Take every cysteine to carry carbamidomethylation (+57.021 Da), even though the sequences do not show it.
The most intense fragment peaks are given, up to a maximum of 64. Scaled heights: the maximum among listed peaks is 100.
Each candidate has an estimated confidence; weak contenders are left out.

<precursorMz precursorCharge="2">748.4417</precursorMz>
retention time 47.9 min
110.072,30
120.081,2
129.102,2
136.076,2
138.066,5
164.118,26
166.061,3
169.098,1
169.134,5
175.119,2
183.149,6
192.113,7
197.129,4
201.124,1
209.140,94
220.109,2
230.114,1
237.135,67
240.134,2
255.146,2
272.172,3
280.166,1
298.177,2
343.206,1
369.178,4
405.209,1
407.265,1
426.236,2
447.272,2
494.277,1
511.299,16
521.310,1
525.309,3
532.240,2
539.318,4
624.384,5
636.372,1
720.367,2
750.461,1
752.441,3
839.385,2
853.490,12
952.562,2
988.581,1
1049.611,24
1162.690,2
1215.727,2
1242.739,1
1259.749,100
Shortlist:
* HVPLPVTQLPAAPR (prob. 99%)
Mods: none | Chemical formula: C69H114N20O17 | Monoisotopic mass: 1494.8671 Da | Precursor mass error: +1.2 ppm | Share of listed intensity explained: 85% | Backbone bonds with an ion: 11 of 13 | From protein: Arylsulfatase G (ARSG, Q96EG1) | Residues: 251-264 | Organism: Homo sapiens | Order not shown by the fragments: H1-V2, P10-A11
Annotated peaks: 110.072 (Imm-H), 169.098 (internal-PA), 169.134 (internal-VP-CO), 175.119 (y1), 197.129 (internal-VP), 201.124 (internal-VT), 209.140 (a2), 230.114 (internal-TQ), 237.135 (b2), 240.134 (internal-PAA), 255.146 (y2-NH3), 272.172 (y2), 280.166 (internal-PVT-H2O), 298.177 (internal-PVT), 343.206 (y3), 407.265 (internal-VPLP), 426.236 (internal-PVTQ), 447.272 (b4), 494.277 (y5-NH3), 511.299 (y5), 525.309 (y10++), 539.318 (internal-PVTQL), 624.384 (y6), 636.372 (internal-PLPVTQ), 752.441 (y7), 853.490 (y8), 952.562 (y9), 1049.611 (y10), 1162.690 (y11), 1259.749 (y12)

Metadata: Origin (species): Homo sapiens. Spectra were acquired by HCD fragmentation.